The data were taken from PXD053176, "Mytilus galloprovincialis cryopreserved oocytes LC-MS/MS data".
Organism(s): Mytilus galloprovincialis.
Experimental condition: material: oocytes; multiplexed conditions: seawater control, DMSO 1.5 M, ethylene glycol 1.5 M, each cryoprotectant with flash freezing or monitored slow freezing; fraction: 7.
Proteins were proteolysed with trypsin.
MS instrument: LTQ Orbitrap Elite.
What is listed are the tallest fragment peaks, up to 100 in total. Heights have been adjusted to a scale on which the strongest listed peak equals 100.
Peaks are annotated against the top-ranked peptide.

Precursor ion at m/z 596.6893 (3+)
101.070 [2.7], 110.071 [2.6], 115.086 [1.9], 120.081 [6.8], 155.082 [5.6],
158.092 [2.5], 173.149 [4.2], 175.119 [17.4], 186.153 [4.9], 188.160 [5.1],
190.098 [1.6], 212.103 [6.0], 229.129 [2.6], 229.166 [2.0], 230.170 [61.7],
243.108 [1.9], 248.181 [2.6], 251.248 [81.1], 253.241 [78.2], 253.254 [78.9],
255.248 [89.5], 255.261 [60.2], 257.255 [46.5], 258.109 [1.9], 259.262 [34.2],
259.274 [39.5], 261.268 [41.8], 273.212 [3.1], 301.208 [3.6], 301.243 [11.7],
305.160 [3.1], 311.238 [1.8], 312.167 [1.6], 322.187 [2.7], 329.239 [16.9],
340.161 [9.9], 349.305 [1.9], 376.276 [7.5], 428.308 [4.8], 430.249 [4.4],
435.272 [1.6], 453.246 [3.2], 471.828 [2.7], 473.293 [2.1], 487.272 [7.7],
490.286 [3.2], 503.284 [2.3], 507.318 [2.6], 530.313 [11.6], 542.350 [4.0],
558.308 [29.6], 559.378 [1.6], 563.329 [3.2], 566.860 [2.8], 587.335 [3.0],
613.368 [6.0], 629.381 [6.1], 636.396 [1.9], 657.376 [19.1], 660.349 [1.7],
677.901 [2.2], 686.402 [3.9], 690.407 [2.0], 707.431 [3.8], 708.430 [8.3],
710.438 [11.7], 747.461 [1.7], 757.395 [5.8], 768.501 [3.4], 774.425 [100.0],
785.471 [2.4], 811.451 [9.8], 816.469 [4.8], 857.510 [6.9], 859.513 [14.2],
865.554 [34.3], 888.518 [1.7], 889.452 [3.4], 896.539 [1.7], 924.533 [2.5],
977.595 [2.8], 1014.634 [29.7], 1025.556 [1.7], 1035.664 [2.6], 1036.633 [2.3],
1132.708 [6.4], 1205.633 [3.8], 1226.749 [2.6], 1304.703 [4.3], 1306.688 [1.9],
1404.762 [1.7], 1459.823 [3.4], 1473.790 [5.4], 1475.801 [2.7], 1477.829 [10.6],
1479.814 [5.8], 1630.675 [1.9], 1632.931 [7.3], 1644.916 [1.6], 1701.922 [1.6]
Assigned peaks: 101.07 is Q immonium, 120.08 is F immonium, 158.09 is y1-17, 175.12 is y1, 230.17 is cleaved tag, 301.24 is a1, 305.16 is y2-17, 322.19 is y2, 329.24 is b1, 428.31 is b2, 435.27 is y3, 542.35 is b3, 563.33 is y4, 613.37 is b7^2, 660.35 is y5-17, 757.40 is y6-17, 774.43 is y6, 889.45 is y7, 1014.63 is b5, 1459.82 is y10
Top candidate: [TMT6plex]-VVNK[TMT6plex]DPNQLFR 99%
Monoisotopic mass: 1787.0459 Da | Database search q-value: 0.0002 | Species: Mytilus galloprovincialis | Order not shown by the fragments: P6-N7